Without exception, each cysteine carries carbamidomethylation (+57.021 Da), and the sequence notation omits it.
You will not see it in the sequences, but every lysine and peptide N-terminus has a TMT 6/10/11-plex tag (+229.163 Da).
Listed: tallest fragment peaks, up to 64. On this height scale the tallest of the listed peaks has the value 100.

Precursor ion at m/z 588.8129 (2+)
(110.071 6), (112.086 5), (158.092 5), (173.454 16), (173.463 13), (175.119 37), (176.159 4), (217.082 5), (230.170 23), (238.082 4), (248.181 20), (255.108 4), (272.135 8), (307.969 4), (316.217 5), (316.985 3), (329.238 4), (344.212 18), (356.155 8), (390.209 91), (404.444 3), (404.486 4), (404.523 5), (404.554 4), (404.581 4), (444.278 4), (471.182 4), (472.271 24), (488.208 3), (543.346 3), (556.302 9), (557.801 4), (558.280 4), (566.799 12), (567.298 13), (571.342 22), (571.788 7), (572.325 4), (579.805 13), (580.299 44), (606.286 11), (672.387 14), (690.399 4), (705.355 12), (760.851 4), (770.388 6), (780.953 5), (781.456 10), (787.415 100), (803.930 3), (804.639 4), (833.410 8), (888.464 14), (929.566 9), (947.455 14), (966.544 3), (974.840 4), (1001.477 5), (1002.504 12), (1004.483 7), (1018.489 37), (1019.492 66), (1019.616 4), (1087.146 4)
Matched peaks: {"y1": 175.12, "y3": 390.21, "y5": 606.29, "y6": 705.36, "y7": 833.41, "b1": 344.21, "b2": 472.27, "b3": 571.34, "b4": 672.39, "b5": 787.42, "b6": 888.46, "b7": 1002.50, "y1-NH3": 158.09, "y2-NH3": 272.14, "y4-NH3": 488.21, "b5-NH3": 770.39, "a1": 316.22, "a2": 444.28, "a3": 543.35, "precursor-H2O++": 579.81, "precursor-NH3++": 580.30, "int. TD": 217.08, "imm. R-NH3": 112.09, "cleaved tag": 230.17}
Shortlist:
  NQVTDTNR	0.99
PTMs: only the fixed ones | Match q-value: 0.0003 | Taxon: Homo sapiens | Precursor neutral mass: 1175.611 Da

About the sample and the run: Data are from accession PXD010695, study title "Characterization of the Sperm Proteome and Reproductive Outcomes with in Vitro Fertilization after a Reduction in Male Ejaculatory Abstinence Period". Biological source: Homo sapiens. The sample: material: sperm from semen; clinical group: normal. Digestion enzyme: trypsin. Acquisition details: instrument Orbitrap Fusion, fragmentation HCD.